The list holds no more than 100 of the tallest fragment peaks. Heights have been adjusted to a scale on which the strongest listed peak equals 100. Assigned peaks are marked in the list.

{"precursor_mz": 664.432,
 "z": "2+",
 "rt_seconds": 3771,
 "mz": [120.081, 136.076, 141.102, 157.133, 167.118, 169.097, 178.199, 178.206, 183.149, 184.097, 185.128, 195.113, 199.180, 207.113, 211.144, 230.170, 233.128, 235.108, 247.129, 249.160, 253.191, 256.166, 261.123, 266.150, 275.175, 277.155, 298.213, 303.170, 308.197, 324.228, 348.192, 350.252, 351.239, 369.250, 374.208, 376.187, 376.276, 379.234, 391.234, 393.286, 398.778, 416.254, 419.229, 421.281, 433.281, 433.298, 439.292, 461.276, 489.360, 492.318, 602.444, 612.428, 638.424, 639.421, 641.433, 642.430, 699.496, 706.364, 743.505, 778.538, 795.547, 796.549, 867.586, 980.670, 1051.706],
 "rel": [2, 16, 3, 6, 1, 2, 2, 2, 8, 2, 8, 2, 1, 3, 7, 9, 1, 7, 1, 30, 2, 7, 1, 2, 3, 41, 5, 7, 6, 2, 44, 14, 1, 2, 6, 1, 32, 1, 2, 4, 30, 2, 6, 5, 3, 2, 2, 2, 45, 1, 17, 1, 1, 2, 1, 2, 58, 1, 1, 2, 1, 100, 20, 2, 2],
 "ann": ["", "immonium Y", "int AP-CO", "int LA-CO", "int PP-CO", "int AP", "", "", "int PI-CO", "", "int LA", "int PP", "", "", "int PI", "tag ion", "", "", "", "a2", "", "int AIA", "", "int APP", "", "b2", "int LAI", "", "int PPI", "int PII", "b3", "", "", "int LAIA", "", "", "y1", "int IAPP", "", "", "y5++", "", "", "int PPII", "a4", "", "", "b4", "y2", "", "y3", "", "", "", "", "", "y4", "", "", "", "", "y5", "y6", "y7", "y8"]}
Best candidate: YLAIAPPIIK[+229.1629]
Probability correct: 0.99
Modifications: a TMT 6/10/11-plex tag on K10
Elemental formula: C63[13C]4H111N12[15N]O14
Calculated mass: 1326.8478 Da
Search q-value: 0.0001
Organism: Mus musculus

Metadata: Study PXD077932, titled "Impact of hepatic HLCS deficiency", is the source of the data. The specimen is from Mus musculus. Proteolytic enzyme: trypsin. Spectra were recorded on Orbitrap Fusion Lumos using HCD fragmentation.